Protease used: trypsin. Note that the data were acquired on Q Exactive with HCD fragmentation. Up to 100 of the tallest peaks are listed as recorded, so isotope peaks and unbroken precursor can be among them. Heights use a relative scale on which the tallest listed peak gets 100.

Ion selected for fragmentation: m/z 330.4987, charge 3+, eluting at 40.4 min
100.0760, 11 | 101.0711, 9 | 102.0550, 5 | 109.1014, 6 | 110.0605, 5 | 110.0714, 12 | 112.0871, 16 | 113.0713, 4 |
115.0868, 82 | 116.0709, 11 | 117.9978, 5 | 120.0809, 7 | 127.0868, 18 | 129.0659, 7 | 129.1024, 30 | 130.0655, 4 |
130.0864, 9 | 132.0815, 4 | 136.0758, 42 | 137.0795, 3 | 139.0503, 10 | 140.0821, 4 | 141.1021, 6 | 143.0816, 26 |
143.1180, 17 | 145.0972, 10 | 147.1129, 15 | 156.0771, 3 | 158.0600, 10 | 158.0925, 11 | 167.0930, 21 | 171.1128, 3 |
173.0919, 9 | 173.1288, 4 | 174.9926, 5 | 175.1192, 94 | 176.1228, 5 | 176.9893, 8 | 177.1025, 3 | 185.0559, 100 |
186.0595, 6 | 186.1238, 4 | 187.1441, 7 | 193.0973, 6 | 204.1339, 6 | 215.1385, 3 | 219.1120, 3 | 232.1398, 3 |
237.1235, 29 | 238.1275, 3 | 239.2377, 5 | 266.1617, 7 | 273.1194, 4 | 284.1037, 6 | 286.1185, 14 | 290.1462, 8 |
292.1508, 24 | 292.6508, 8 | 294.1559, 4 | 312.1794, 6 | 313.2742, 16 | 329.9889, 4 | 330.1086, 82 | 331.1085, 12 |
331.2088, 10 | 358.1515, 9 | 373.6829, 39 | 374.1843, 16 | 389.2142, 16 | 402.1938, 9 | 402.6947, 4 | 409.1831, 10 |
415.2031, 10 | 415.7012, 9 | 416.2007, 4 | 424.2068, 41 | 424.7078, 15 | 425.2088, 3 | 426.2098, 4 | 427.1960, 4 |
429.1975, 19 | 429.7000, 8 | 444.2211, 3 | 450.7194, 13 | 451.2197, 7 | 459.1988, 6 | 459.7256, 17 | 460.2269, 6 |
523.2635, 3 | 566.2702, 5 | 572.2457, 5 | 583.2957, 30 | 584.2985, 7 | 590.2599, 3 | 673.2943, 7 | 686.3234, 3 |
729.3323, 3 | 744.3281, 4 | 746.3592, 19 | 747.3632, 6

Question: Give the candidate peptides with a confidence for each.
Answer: AATYH[Carbamidomethyl]VDR (0.90)

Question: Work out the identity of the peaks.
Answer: 110.0714 -> immonium H, 112.0871 -> immonium R-17, 115.0868 -> a2, 136.0758 -> immonium Y, 137.0795 -> immonium Y+i, 143.0816 -> b2, 145.0972 -> internal AT-28, 158.0925 -> y1-17, 173.0919 -> internal AT, 175.1192 -> y1, 176.1228 -> y1+i, 266.1617 -> internal H[Carbamidomethyl]V-28, 273.1194 -> y2-17, 290.1462 -> y2, 292.1508 -> y4^2, 292.6508 -> y4^2+i, 294.1559 -> internal H[Carbamidomethyl]V, 358.1515 -> internal YH[Carbamidomethyl], 373.6829 -> y5^2, 374.1843 -> y5^2+i, 389.2142 -> y3, 409.1831 -> internal H[Carbamidomethyl]VD, 415.2031 -> y6-18^2, 415.7012 -> y6-18^2+i, 416.2007 -> y6-18^2+2i, 424.2068 -> y6^2, 424.7078 -> y6^2+i, 425.2088 -> y6^2+2i, 450.7194 -> y7-18^2, 451.2197 -> y7-18^2+i, 459.1988 -> internal TYH[Carbamidomethyl], 459.7256 -> y7^2, 460.2269 -> y7^2+i, 566.2702 -> y4-17, 572.2457 -> internal YH[Carbamidomethyl]VD, 583.2957 -> y4, 584.2985 -> y4+i, 729.3323 -> y5-17, 746.3592 -> y5, 747.3632 -> y5+i

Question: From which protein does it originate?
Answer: Serpin B3 (SERPINB3, P29508), residues 70 to 77; number of other genes with the same peptide: 1.

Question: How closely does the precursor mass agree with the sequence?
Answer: The mass error is +1.6 ppm, as the calculated m/z is 330.4982.